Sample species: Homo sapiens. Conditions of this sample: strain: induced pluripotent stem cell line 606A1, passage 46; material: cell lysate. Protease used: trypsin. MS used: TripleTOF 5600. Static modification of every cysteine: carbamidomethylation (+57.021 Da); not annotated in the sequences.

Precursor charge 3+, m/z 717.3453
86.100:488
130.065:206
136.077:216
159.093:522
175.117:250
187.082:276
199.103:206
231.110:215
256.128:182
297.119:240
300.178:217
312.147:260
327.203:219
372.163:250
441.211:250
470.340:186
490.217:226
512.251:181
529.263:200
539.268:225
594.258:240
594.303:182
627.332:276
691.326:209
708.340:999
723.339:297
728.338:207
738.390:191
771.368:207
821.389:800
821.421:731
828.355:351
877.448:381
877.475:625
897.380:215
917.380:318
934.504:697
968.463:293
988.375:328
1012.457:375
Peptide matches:
  ITENASDADLWLLNSCTVK	good
Mods: only the fixed ones | Calculated monoisotopic mass: 2149.0361 Da | Bond coverage: 6 of 18 | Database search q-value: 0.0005 | Protein: Threonylcarbamoyladenosine tRNA methylthiotransferase (CDKAL1, Q5VV42) | Residues: 94-112 | Taxon: Homo sapiens | Observed mass: 2149.014 Da | Stretches of unproven order: I1-T2, E3-A5, S6-D9, L10-W11, N14-K19
Explained peaks:
| m/z | ion |
|---|---|
| 159.093 | immonium W |
| 529.263 | b5 |
| 708.340 | y6 |
| 821.421 | y7 |
| 917.380 | b9 |
| 934.504 | y8 |
| 968.463 | y17^2 |
| 1012.457 | b10-H2O |